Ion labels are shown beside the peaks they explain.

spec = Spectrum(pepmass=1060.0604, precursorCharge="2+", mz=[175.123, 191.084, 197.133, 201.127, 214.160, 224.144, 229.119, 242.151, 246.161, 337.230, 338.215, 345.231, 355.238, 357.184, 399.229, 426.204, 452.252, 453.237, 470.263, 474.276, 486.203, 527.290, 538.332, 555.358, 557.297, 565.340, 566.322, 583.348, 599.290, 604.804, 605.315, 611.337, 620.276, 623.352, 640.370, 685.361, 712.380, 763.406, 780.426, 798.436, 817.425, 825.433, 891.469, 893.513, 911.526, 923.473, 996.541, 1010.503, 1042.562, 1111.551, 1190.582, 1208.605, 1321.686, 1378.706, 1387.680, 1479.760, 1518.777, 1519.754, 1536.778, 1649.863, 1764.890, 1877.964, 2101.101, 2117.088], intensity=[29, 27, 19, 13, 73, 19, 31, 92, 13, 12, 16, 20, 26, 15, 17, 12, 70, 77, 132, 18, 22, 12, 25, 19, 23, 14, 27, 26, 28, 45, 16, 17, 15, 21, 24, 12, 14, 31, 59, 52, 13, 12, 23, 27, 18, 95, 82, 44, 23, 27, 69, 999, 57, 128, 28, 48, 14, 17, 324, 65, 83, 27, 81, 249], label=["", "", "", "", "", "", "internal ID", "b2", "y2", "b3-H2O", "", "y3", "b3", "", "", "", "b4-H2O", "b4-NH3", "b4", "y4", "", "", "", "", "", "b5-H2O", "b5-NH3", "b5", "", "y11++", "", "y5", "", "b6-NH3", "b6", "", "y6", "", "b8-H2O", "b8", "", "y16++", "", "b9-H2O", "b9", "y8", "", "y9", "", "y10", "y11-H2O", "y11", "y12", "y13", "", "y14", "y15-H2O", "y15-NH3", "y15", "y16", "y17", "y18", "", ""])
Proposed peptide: QIIDIGTGIPTSPNTHEVAR (0.99)
PTMs: none; Elemental formula: C91H151N27O31; Error: -0.3 ppm; Cleavages seen: 16 of 19; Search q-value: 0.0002; Protein's organism: Streptomyces rimosus; Observed mass: 2118.106 Da; Residues the ladder does not order: Q1-I2, P13-N14, A19-R20

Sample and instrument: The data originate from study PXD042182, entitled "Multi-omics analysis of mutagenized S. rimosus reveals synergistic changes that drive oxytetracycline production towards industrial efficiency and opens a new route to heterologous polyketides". The biological source of the sample is Streptomyces rimosus subsp. rimosus. Conditions of this sample: material: cells. Digestion of the proteins employed trypsin. Instrument = Q Exactive HF. Fragment m/z values are singly charged equivalents where a charge could be assigned, and as recorded otherwise.